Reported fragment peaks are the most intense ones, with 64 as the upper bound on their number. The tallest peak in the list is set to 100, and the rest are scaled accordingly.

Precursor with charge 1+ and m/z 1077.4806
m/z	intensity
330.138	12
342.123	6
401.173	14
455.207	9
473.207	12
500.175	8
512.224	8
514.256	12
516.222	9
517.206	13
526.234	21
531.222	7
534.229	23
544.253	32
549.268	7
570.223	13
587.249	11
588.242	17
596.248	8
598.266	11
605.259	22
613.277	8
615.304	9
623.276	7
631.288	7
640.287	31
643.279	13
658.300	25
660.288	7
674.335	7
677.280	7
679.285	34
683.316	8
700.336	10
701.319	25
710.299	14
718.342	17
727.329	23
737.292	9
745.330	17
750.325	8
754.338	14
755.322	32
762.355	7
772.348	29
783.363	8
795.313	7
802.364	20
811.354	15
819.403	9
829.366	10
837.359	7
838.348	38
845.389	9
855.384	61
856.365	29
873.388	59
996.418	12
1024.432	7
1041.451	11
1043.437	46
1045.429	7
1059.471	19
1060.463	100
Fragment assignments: 330.138 = NNT internal, 401.173 = ANNT internal, 455.207 = b4-H2O, 473.207 = b4, 516.222 = y4-H2O, 517.206 = y4-NH3, 526.234 = b5-H2O, 534.229 = y4, 544.253 = b5, 587.249 = y5-H2O, 588.242 = y5-NH3, 605.259 = y5, 640.287 = b6-H2O, 658.300 = b6, 700.336 = y6-H2O, 701.319 = y6-NH3, 718.342 = y6, 754.338 = b7-H2O, 755.322 = b7-NH3, 772.348 = b7, 802.364 = y7-NH3, 819.403 = y7, 845.389 = a8, 855.384 = b8-H2O, 856.365 = b8-NH3, 873.388 = b8, 1059.471 = p-H2O, 1060.463 = p-NH3
Match: EETLANNTW - confident
Modifications: none
Elemental formula: C46H68N12O18
Share of listed intensity explained: 61%
Bond coverage: 7 of 8
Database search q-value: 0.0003
Protein: Protein virilizer homolog (VIRMA, Q69YN4)
Species: Homo sapiens
Order taken from the database: none

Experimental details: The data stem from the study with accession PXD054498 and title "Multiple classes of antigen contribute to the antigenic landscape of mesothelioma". Source organism: Homo sapiens. No protease was used to prepare these peptides. MS used: Bruker Daltonics timsTOF series.